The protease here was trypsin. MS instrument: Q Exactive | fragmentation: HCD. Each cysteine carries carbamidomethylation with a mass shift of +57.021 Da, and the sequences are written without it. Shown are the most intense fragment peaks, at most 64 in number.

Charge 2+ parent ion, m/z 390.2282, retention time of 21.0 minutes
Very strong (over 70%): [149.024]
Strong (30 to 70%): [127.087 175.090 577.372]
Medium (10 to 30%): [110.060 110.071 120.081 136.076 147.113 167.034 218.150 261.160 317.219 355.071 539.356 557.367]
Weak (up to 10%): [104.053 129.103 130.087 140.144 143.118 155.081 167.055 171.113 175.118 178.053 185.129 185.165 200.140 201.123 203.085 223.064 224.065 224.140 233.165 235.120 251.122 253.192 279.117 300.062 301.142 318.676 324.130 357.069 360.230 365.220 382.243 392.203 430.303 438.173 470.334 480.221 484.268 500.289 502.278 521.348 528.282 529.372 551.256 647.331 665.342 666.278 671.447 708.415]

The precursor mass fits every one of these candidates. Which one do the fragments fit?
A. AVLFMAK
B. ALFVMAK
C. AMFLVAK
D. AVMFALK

Option C: AMFLVAK.

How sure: almost certain
Peak assignments: [(147.113, "y1"), (218.150, "y2"), (317.219, "y3"), (430.303, "y4"), (577.372, "y5"), (708.415, "y6"), (203.085, "b2"), (129.103, "y1-H2O"), (130.087, "y1-NH3"), (200.140, "y2-H2O"), (201.123, "y2-NH3"), (175.090, "a2"), (360.230, "internal FLV"), (392.203, "internal MFL"), (104.053, "immonium M"), (120.081, "immonium F")]